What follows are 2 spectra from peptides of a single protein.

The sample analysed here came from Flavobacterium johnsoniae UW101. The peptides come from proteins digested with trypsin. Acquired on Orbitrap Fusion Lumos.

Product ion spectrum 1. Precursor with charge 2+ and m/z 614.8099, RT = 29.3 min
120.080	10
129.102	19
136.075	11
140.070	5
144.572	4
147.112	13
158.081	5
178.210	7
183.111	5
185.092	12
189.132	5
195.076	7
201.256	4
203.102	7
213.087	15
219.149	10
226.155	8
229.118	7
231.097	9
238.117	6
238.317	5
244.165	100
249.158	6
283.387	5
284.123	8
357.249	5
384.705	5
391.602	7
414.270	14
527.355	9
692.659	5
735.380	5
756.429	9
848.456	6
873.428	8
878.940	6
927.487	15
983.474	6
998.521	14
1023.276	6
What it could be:
#1 ETAGNNDLGIPK (prob. 0.99)
Fragment assignments:
120.080	10	?
129.102	19	y1-H2O
136.075	11	?
140.070	5	?
144.572	4	?
147.112	13	y1
158.081	5	?
178.210	7	?
183.111	5	?
185.092	12	?
189.132	5	?
195.076	7	?
201.256	4	?
203.102	7	a2
213.087	15	b2-H2O
219.149	10	?
226.155	8	y2-H2O
229.118	7	int(DL)
231.097	9	b2
238.117	6	?
238.317	5	?
244.165	100	y2
249.158	6	?
283.387	5	?
284.123	8	b3-H2O
357.249	5	y3
384.705	5	?
391.602	7	?
414.270	14	y4
527.355	9	y5
692.659	5	?
735.380	5	?
756.429	9	y7
848.456	6	?
873.428	8	?
878.940	6	?
927.487	15	y9
983.474	6	?
998.521	14	y10
1023.276	6	?

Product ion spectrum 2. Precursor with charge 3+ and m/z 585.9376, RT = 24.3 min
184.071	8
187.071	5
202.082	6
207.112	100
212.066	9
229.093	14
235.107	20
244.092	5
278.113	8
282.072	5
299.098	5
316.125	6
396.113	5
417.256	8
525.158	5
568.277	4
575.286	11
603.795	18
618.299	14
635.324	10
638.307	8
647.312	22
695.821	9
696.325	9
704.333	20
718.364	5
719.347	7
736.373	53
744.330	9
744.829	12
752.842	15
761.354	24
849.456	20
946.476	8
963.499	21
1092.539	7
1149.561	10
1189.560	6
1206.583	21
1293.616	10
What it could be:
#1 AYNNSGGENITW[Dioxidation]NRK (prob. 0.90)
Fragment assignments:
184.071	8	int(NS-H2O)
187.071	5	int(GE)
202.082	6	int(NS)
207.112	100	a2
212.066	9	?
229.093	14	int(NN)
235.107	20	b2
244.092	5	int(EN)
278.113	8	int(YN)
282.072	5	?
299.098	5	?
316.125	6	int(NNS)
396.113	5	?
417.256	8	y3
525.158	5	?
568.277	4	?
575.286	11	y9^2
603.795	18	y10^2
618.299	14	y4-NH3
635.324	10	y4
638.307	8	y11-H2O^2
647.312	22	y11^2
695.821	9	y12-NH3^2
696.325	9	y12-NH3^2 M+1
704.333	20	y12^2
718.364	5	y5-H2O
719.347	7	y5-NH3
736.373	53	y5
744.330	9	?
744.829	12	?
752.842	15	y13-NH3^2
761.354	24	y13^2
849.456	20	y6
946.476	8	y7-NH3
963.499	21	y7
1092.539	7	y8
1149.561	10	y9
1189.560	6	y10-NH3
1206.583	21	y10
1293.616	10	y11

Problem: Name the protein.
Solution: SusC-like TonB-dependent receptor (Fjoh_0403, A5FMY7).

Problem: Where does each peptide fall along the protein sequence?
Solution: AYNNSGGENITWNRK (458-472), ETAGNNDLGIPK (942-953).

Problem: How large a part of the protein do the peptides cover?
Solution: 27 of 1083 residues (2%).